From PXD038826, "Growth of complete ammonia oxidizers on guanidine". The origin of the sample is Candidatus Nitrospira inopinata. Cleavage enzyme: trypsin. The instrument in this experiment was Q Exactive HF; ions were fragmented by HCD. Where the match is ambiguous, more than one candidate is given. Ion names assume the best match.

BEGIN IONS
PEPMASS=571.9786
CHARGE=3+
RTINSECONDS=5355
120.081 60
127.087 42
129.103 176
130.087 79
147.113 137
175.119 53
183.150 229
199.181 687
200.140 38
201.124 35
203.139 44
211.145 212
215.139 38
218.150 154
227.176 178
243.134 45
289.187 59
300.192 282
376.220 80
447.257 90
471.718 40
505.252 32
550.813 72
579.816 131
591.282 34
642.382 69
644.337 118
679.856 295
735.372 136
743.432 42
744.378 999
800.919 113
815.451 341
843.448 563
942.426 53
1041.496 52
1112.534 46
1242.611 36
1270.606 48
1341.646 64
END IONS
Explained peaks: 147.11 = y1 +K; 218.15 = y2 +A; 289.19 = y3 +A; 376.22 = y4 +S; 447.26 = y5 +A; 579.82 = y12 2+; 644.34 = y13 2+ +E; 679.86 = y14 2+ +A; 744.38 = y15 2+ +E; 800.92 = y16 2+ +I; 227.18 = b2 +LI; 129.10 = y1-H2O; 130.09 = y1-NH3; 200.14 = y2-H2O; 201.12 = y2-NH3; 735.37 = y15-H2O 2+; 199.18 = a2; 215.14 = int(IE-CO); 243.13 = int(IE)
Potential peptides:
  LIEAEAARDQAVASAAK (99%)
PTMs: none
Error: +4.8 ppm
Explained intensity: 60%
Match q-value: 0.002
Neutral mass: 1712.914 Da
Residues whose order the peaks leave open: A6-V12